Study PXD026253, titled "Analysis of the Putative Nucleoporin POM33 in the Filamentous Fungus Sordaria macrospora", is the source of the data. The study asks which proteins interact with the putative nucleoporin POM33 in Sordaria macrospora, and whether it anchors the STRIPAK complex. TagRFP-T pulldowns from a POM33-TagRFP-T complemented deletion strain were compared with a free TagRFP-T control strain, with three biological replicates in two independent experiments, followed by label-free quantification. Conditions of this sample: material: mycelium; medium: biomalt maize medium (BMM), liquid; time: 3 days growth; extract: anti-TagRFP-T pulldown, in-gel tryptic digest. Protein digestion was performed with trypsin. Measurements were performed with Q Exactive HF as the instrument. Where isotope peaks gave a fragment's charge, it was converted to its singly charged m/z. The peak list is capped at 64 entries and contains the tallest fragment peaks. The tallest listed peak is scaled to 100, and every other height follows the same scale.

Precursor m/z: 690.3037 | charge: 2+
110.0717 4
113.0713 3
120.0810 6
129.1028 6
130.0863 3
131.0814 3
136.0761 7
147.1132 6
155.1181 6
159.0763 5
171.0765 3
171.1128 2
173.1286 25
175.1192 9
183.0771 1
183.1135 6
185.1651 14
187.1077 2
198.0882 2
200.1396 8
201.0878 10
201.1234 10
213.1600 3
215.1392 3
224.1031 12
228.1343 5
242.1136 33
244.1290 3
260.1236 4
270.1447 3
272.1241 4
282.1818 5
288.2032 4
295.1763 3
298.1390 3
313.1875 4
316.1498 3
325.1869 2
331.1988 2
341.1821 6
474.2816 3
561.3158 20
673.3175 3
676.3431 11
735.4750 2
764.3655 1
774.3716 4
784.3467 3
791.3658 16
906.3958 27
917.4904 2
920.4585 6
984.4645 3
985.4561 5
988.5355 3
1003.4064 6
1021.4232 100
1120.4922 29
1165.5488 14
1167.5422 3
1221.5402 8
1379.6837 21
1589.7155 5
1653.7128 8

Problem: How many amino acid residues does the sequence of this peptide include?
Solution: It contains 12 residues.

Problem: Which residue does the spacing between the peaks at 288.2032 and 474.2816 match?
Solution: The step is 186.0784; tryptophan (W) has residue mass 186.0793 and matches it.

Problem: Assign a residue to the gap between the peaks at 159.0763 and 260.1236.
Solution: With a residue mass of 101.0477, threonine (T) matches the gap of 101.0473.

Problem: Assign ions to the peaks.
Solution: 131.0814 is a2, 159.0763 is b2, 173.1286 is int(TV-CO), 175.1192 is y1, 183.1135 is int(TV-H2O), 201.1234 is int(TV), 242.1136 is b3-H2O, 260.1236 is b3, 288.2032 is y2, 298.1390 is int(TVD-H2O), 316.1498 is int(TVD), 341.1821 is b4-H2O, 474.2816 is y3, 561.3158 is y4, 676.3431 is y5, 791.3658 is y6, 906.3958 is y7, 1003.4064 is y8-H2O, 1021.4232 is y8, 1120.4922 is y9, 1221.5402 is y10

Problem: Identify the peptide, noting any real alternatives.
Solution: ASTVDDDDSWLR
P(correct): 0.90

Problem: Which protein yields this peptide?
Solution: Chitin synthase (SMACR_03109, A0A8S8ZZ70), residues 117 to 128.

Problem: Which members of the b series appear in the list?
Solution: b2 and b3.

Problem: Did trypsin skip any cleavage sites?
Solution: No missed sites.